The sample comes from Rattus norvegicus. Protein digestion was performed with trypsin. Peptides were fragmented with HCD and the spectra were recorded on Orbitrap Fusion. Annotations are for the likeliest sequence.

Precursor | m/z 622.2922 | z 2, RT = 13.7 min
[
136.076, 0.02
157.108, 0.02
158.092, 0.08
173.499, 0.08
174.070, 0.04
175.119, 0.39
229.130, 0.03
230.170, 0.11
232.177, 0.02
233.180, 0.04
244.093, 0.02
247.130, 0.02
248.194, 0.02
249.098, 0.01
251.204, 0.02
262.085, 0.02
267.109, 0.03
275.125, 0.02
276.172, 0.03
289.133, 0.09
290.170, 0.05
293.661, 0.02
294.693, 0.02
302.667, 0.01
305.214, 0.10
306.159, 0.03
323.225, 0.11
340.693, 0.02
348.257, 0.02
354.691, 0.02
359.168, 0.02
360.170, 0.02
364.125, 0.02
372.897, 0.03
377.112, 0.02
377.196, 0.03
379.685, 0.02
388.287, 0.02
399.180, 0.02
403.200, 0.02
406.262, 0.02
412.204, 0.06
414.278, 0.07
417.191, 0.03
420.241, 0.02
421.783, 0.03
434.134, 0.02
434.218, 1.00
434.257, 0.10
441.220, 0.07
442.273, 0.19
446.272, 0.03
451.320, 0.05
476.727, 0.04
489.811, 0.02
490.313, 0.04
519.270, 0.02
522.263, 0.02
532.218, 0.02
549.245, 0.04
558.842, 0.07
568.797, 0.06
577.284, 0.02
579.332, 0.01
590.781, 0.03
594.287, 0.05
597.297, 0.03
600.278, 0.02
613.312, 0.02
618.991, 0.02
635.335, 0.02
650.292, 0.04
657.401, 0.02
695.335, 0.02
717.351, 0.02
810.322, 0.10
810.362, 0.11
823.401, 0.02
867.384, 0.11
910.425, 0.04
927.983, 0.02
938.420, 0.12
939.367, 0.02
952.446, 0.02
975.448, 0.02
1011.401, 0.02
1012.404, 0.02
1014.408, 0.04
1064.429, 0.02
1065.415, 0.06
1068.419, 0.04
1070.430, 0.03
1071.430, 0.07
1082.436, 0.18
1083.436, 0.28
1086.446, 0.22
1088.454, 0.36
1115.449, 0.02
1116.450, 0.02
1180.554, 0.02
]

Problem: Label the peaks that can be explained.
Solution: 157.11 [y1-H2O+], 158.09 [y1-NH3+], 175.12 [y1+], 244.09 [internal DGA], 262.09 [internal C(cam)T], 275.13 [y5++], 289.13 [y2-NH3+], 305.21 [cleaved tag], 306.16 [y2+], 360.17 [y3-NH3+], 377.11 [internal C(cam)TD], 377.20 [y3+], 406.26 [a1+], 417.19 [y4-NH3+], 434.13 [internal C(cam)TDG], 434.22 [y4+], 434.26 [b1+], 532.22 [y5-NH3+], 549.25 [y5+], 594.29 [b2+], 650.29 [y6+], 695.34 [b3+], 810.32 [y7+], 810.36 [b4+], 867.38 [b5+], 910.43 [a6+], 938.42 [b6+]

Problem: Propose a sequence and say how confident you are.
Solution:
* (tmtpro)-EC(cam)TDGAMR 99%

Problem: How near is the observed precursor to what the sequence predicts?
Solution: m/z (calc) = 622.2902; error = +3.3 ppm.

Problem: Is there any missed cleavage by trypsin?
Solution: No, none.